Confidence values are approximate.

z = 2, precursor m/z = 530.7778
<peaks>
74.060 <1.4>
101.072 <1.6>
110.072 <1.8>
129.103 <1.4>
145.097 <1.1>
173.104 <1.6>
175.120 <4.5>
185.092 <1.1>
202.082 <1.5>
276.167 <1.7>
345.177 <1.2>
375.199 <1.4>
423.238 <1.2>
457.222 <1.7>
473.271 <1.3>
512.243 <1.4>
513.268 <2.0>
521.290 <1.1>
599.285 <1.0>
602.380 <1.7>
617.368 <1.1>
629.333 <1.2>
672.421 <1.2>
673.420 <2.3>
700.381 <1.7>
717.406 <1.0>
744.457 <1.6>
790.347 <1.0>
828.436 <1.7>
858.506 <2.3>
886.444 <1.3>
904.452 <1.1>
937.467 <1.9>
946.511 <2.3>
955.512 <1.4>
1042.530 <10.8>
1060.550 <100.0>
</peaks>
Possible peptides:
  NTQAEVSRR: fairly confident, 90%
Calculated mass: 1059.5421 Da
Error: -1.0 ppm
Explained intensity: 71%
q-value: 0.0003
From protein: Ribosomal protein S6 kinase alpha-4 (RPS6KA4, O75676)
Protein positions: 245-253
Organism: Homo sapiens
Measured neutral mass: 1059.541 Da
Peak labels: 74.060 = imm T, 101.072 = imm Q, 175.120 = y1, 423.238 = y7^2, 629.333 = y5-NH3, 700.381 = y6-NH3, 717.406 = y6, 828.436 = y7-NH3, 886.444 = b8, 946.511 = y8, 1060.550 = prec

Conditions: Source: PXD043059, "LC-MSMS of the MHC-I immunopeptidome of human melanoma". organism=Homo sapiens. Sample details: extract: MHC class I immunoprecipitated peptides. No digest: the peptides were measured without adding a protease. Acquired on orbitrap.